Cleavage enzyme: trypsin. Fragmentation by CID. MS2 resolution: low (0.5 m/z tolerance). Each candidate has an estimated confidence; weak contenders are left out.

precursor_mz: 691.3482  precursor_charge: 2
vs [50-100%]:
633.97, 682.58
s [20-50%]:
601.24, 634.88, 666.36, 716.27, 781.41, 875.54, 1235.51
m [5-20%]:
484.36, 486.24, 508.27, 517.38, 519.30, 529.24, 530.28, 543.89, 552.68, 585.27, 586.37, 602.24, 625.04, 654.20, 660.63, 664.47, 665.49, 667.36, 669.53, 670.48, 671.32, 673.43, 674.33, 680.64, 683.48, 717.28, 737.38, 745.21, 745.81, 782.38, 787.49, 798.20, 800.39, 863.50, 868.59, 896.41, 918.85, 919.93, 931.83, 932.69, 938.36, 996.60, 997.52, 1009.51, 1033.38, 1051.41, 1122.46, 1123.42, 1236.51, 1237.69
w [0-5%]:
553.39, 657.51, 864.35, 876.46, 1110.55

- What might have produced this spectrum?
  DRLTDDFSTALK
Assignment confidence: secure

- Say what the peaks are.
  633.97,y11^2
682.58,p-H2O^2
716.27,b6
601.24,b5
781.41,y7
666.36,y6
1235.51,b11
1122.46,b10
1236.51,b11 iso1
1123.42,b10 iso1
717.28,b6 iso1
602.24,b5 iso1
667.36,y6 iso1
782.38,y7 iso1
486.24,b4
1051.41,b9
1033.38,b9-H2O
896.41,y8
519.30,y5
1110.55,y10

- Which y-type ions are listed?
  y5, y6, y7, y8, y10 and y11.

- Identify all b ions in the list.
  b4, b5, b6, b9, b10 and b11.